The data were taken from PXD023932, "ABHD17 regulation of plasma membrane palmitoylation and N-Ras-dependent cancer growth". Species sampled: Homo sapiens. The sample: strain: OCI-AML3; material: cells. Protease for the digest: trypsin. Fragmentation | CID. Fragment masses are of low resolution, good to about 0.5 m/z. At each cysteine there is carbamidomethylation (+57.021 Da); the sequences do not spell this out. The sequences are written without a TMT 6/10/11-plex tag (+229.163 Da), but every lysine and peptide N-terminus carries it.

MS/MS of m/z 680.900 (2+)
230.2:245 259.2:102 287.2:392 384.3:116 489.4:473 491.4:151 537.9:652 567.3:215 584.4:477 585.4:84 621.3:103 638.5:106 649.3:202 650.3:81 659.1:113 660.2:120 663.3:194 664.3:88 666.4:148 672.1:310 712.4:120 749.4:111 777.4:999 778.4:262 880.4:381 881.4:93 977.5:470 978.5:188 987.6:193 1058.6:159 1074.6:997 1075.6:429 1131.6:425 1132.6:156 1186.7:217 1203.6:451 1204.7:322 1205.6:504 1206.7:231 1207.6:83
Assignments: 259.2 a1; 287.2 b1; 384.3 b2; 489.4 y9 2+; 537.9 y10 2+; 567.3 y5-NH3; 584.4 y5; 585.4 y5 isotope; 649.3 b5; 650.3 b5 isotope; 672.1 prec-H2O 2+; 712.4 y6; 749.4 a6; 777.4 b6; 778.4 b6 isotope; 880.4 y8; 881.4 y8 isotope; 977.5 y9; 978.5 y9 isotope; 987.6 b8; 1058.6 b9; 1074.6 y10; 1075.6 y10 isotope; 1186.7 b10
Sequences that fit:
1) GPPPAQPLAQR, probability 99%
PTMs: only the fixed ones
Theoretical neutral mass: 1359.7826 Da
Matched intensity: 69%
Backbone bonds with an ion: 8 of 10
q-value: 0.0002
Protein: Asialoglycoprotein receptor 2 (ASGR2, P07307)
Precursor neutral mass: 1359.785 Da
Residues whose order the peaks leave open: P4-A5, P7-L8